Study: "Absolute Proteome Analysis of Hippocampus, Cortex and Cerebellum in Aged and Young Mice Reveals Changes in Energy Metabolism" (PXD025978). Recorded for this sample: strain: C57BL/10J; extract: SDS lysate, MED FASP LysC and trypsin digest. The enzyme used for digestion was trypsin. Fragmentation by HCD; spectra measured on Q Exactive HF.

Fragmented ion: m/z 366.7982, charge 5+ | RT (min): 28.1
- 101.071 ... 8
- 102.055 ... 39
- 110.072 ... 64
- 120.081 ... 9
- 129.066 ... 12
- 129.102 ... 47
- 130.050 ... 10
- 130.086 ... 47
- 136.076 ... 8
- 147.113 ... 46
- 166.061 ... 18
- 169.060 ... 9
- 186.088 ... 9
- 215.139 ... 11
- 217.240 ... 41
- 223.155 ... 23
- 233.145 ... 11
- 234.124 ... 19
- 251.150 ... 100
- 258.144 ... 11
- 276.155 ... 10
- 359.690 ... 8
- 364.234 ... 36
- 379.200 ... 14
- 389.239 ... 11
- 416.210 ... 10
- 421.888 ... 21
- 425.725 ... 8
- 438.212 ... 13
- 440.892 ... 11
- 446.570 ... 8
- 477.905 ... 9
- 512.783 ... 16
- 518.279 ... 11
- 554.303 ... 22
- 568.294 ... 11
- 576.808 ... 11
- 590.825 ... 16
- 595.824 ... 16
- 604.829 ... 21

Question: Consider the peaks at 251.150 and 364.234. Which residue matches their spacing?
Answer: Measured gap 113.084 versus residue mass 113.084: a match to leucine or isoleucine (L/I).

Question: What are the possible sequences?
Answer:
1. LHLEGQQVRNHELEK (confidence 0.99)

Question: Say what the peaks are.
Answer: 101.071 -> immonium Q, 102.055 -> immonium E, 110.072 -> immonium H, 129.102 -> y1-18, 130.086 -> y1-17, 147.113 -> y1, 186.088 -> GQ internal, 223.155 -> a2, 251.150 -> b2, 258.144 -> y2-18, 276.155 -> y2, 364.234 -> b3, 389.239 -> y3, 446.570 -> y11^3, 512.783 -> y8^2, 518.279 -> y4, 568.294 -> y9-17^2, 576.808 -> y9^2

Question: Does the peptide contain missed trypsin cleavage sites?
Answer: Missed after R9; count 1.

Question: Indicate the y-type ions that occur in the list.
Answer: y1, y2, y3, y4, y8, y9 and y11.